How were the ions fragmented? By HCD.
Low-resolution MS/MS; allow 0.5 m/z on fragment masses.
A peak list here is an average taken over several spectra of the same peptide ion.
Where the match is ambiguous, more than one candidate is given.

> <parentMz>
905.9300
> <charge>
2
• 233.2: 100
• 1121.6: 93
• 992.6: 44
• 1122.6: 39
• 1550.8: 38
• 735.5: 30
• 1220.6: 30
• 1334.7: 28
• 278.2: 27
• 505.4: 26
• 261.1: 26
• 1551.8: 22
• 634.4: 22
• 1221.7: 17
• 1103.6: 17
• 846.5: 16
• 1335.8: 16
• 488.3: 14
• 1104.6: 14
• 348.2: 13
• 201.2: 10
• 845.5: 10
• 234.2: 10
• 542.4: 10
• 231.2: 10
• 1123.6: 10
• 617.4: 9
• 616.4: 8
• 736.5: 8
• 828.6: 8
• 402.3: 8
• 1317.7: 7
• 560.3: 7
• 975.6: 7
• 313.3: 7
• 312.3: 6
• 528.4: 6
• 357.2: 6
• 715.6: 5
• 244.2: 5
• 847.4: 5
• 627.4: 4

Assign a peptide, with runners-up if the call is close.
FISENVEEQTEQVMK - 0.99

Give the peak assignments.
| m/z | ion |
|---|---|
| 278.2 | y2 |
| 505.4 | y4 |
| 634.4 | y5 |
| 735.5 | y6 |
| 992.6 | y8 |
| 1121.6 | y9 |
| 1220.6 | y10 |
| 1334.7 | y11 |
| 1550.8 | y13 |
| 261.1 | b2 |
| 348.2 | b3 |
| 488.3 | y4-NH3 |
| 616.4 | y5-H2O |
| 617.4 | y5-NH3 |
| 845.5 | y7-H2O |
| 846.5 | y7-NH3 |
| 975.6 | y8-NH3 |
| 1103.6 | y9-H2O |
| 1317.7 | y11-NH3 |
| 244.2 | b2-NH3 |
| 233.2 | a2 |
| 736.5 | y6+i |
| 847.4 | y7-NH3+i |
| 1104.6 | y9-H2O+i |
| 1122.6 | y9+i |
| 1221.7 | y10+i |
| 1335.8 | y11+i |
| 1551.8 | y13+i |

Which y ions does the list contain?
y2, y4, y5, y6, y8, y9, y10, y11 and y13.